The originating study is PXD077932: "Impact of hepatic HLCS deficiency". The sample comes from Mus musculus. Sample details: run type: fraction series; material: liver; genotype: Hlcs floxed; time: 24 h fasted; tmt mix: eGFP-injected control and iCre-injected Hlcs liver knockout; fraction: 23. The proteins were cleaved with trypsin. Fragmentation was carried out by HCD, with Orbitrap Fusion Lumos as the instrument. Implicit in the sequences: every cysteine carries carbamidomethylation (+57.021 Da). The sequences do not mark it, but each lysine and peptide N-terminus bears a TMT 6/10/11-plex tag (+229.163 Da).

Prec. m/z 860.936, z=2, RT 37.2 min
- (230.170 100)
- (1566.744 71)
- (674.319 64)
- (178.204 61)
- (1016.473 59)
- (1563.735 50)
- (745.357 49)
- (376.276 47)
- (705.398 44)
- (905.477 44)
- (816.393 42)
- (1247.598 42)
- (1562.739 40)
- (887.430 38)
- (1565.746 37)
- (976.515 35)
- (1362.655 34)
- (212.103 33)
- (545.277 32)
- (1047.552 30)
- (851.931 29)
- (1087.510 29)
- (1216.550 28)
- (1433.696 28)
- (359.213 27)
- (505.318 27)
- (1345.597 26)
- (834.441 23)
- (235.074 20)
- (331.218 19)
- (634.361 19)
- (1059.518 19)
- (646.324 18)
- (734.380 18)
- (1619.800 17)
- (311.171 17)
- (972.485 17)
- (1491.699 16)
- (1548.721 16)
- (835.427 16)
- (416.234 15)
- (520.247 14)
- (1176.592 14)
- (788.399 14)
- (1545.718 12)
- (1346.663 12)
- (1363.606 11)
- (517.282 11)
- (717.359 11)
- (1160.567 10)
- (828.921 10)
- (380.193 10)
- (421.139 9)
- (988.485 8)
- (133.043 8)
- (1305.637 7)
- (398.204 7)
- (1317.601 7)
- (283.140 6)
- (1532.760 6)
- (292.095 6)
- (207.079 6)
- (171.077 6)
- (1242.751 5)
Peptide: EGEEAAAEAEEK
Confidence in the match: 0.99
Modifications: only the fixed ones
Molecular formula: C66[13C]8H119N15[15N]2O29
Monoisotopic mass: 1719.8569 Da
Cleavages seen: 11 of 11
Protein match: Protein flightless-1 homolog (Flii, Q9JJ28)
Precursor neutral mass: 1719.857 Da
Order taken from the database: none
Ion assignments:
- 230.170: whole tag
- 331.218: a1
- 359.213: b1
- 376.276: y1
- 416.234: b2
- 505.318: y2
- 517.282: a3
- 545.277: b3
- 634.361: y3
- 646.324: a4
- 674.319: b4
- 705.398: y4
- 717.359: a5
- 745.357: b5
- 788.399: a6
- 816.393: b6
- 834.441: y5
- 851.931: precursor-H2O++
- 887.430: b7
- 905.477: y6
- 976.515: y7
- 988.485: a8
- 1016.473: b8
- 1047.552: y8
- 1059.518: a9
- 1087.510: b9
- 1176.592: y9
- 1216.550: b10
- 1305.637: y10
- 1317.601: a11
- 1345.597: b11
- 1362.655: y11